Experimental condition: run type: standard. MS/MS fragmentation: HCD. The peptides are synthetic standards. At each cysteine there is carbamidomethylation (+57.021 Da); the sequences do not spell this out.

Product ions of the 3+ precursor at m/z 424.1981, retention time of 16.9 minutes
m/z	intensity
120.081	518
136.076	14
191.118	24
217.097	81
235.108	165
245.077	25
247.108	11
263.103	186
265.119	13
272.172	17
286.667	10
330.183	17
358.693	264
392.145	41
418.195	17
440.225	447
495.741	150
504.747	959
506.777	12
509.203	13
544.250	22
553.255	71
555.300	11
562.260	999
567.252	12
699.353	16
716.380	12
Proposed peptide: FDEYGSSGRPR
Confidence: 0.99
Could also be: none in contention
Modified residues: none
Elemental formula: C54H79N17O19
Intensity explained: 95%
Bond coverage: 7 of 10
Residues the ladder does not order: S7-R9, P10-R11
Annotation: 120.081 immonium F | 136.076 immonium Y | 235.108 a2+ | 245.077 int DE | 263.103 b2+ | 272.172 y2+ | 286.667 y5++ | 330.183 y6++ | 358.693 y7++ | 392.145 b3+ | 418.195 p-H2O+++ | 440.225 y8++ | 495.741 y9-H2O++ | 504.747 y9++ | 553.255 y10-H2O++ | 555.300 y5-NH3+ | 562.260 y10++ | 699.353 y7-NH3+ | 716.380 y7+